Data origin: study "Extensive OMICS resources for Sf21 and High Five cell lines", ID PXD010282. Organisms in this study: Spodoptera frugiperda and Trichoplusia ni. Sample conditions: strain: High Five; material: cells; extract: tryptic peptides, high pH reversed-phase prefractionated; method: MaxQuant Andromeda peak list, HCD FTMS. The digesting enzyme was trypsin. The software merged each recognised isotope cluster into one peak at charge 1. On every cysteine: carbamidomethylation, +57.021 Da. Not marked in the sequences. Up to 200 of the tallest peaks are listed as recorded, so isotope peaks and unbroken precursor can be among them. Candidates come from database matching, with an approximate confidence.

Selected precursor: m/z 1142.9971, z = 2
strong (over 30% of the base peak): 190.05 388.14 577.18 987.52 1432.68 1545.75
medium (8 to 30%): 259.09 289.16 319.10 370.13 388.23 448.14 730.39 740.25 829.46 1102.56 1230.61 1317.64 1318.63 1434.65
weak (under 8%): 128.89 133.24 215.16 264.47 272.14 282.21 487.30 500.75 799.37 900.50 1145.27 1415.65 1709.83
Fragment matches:
* 190.05 = b1
* 259.09 = int(EE)
* 272.14 = y2-NH3
* 289.16 = y2
* 319.10 = b2
* 370.13 = int(EEE-H2O)
* 388.14 = int(EEE)
* 388.23 = y3
* 448.14 = b3
* 487.30 = y4
* 577.18 = b4
* 730.39 = y6
* 740.25 = b5
* 829.46 = y7
* 900.50 = y8
* 987.52 = y9
* 1102.56 = y10
* 1230.61 = y11
* 1317.64 = y12
* 1415.65 = y13-NH3
* 1432.68 = y13
* 1545.75 = y14
Top candidate: [Acetyl]-M[Oxidation]EEEYIDSQDSAVNEVVNR (prob. 99%)
Modified residues: acetylation on the N-terminus and oxidation on M1 | Chemical formula: C93H145N25O40S | Precursor mass error: -0.2 ppm | Backbone bonds with an ion: 16 of 18 | Observed mass: 2283.980 Da